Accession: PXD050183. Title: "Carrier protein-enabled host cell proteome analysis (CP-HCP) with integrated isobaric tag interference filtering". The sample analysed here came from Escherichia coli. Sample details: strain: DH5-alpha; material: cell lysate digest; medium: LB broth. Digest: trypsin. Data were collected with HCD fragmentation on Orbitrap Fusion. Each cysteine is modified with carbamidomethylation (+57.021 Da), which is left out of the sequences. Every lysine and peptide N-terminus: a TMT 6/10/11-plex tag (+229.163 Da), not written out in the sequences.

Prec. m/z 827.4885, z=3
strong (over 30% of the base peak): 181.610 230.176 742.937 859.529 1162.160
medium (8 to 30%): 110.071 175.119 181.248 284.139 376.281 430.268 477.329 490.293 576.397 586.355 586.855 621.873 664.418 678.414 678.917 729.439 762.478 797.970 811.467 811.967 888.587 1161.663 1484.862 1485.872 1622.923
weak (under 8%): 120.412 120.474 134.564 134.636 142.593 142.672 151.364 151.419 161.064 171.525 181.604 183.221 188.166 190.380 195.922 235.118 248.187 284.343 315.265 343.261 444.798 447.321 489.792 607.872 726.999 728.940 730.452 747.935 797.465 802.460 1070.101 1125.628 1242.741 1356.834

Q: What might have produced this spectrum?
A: LGMKPGEAIEHPWVTK (firm, 99%)

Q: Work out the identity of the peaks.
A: 110.071 is imm. H, 315.265 is a1, 343.261 is b1, 376.281 is y1, 430.268 is y5²⁺, 444.798 is b4²⁺, 477.329 is y2, 489.792 is y6-H2O²⁺, 490.293 is y6-NH3²⁺, 576.397 is y3, 586.355 is b7²⁺, 586.855 is b7²⁺ M+1, 621.873 is b8²⁺, 678.414 is b9²⁺, 678.917 is b9²⁺ M+1, 742.937 is b10²⁺, 762.478 is y4, 802.460 is b11-H2O²⁺, 811.467 is b11²⁺, 811.967 is b11²⁺ M+1, 859.529 is y5, 888.587 is b4, 1125.628 is y7, 1242.741 is b8, 1484.862 is b10, 1485.872 is b10 M+1

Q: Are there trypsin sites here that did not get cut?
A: It has none.